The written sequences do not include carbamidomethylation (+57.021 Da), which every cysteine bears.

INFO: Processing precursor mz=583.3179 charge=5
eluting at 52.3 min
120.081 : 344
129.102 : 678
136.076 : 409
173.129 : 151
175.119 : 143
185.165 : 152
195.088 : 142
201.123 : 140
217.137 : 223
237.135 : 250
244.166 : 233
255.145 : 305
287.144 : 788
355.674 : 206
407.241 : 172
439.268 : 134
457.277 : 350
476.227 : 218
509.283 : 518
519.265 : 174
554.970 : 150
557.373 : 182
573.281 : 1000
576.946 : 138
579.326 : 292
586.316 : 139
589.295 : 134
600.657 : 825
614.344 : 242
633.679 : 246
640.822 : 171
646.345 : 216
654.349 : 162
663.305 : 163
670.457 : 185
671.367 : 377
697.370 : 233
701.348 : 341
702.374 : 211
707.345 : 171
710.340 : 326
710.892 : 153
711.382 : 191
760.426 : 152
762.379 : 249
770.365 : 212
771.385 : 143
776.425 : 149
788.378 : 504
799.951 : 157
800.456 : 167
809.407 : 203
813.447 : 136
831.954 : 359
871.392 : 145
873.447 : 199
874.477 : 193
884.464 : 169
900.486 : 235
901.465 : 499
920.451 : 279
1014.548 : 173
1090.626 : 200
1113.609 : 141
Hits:
- KGGTIEDSILVHGLVLDKEVVHPGM[Oxidation]PR, probability 99%
Mods: oxidation on M25
Calculated mass: 2911.5590 Da
Cleavages seen: 19 of 26
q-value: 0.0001
Order taken from the database: K1-I5, E19-V20, G24-P26
Matched peaks:
- 173.129: int(SI-CO)
- 175.119: y1+
- 195.088: int(HG)
- 201.123: int(SI)
- 237.135: int(VH)
- 255.145: y2-NH3+
- 287.144: y5++
- 355.674: y6++
- 407.241: int(LVHG)
- 439.268: b5-H2O+
- 457.277: b5+
- 476.227: y4+
- 509.283: y5-CH4SO+
- 519.265: y9++
- 554.970: y15+++
- 573.281: y5+
- 586.316: b6+
- 600.657: y16+++
- 633.679: y17+++
- 640.822: y11++
- 646.345: y6-CH4SO+
- 654.349: b13++
- 671.367: y18+++
- 697.370: y12++
- 701.348: b7+
- 702.374: b14-NH3++
- 710.340: y6+
- 710.892: b14++
- 760.426: b15++
- 770.365: b8-H2O+
- 776.425: y21+++
- 788.378: b8+
- 799.951: y15-CH4SO++
- 800.456: y15-CH4SO++ 13C
- 809.407: y7+
- 831.954: y15++
- 874.477: b17++
- 900.486: y16++
- 901.465: b9+
- 1014.548: b10+
- 1113.609: b11+

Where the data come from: Sample conditions: organism: Metallosphaera javensis; material: whole cells; treatment: none (host monoculture). Protease used: trypsin. Acquisition: HCD on Orbitrap Exploris 480.